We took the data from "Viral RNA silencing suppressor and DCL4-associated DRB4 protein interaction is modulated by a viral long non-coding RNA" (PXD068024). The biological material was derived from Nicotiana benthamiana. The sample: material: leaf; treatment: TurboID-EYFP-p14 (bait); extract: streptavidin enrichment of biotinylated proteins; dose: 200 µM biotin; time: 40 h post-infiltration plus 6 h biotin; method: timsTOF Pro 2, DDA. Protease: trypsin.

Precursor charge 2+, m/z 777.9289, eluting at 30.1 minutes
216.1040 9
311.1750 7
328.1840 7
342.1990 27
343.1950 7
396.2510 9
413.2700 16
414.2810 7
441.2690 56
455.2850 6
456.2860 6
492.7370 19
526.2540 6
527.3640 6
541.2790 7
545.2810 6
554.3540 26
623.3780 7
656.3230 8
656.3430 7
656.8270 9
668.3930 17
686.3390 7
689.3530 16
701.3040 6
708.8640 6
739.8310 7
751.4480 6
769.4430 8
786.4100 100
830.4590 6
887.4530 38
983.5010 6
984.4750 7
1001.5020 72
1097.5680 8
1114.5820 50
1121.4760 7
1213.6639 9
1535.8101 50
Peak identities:
| m/z | ion |
|---|---|
| 689.35 | y6 |
| 786.41 | y7 +P |
| 887.45 | y8 +T |
| 1001.50 | y9 +N |
| 1114.58 | y10 +L |
| 1213.66 | y11 +V |
| 342.20 | b3 +LLD |
| 441.27 | b4 +V |
| 554.35 | b5 +L |
| 668.39 | b6 +N |
| 769.44 | b7 +T |
| 983.50 | y9-H2O |
| 984.48 | y9-NH3 |
| 492.74 | y9-NH3^2 |
| 1097.57 | y10-NH3 |
| 656.32 | y12-NH3^2 |
| 328.18 | internal LDV |
| 656.83 | y12-NH3^2 iso1 |
What it could be:
#1 LLDVLNTPSEAVQR [90%]
Modified residues: none | Molecular formula: C67H115N19O23 | Calculated mass: 1553.8413 Da | Error: +1.2 ppm | Cleavages seen: 6 of 13 | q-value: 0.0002 | Measured neutral mass: 1553.843 Da | Residues the ladder does not order: L1-D3, S9-R14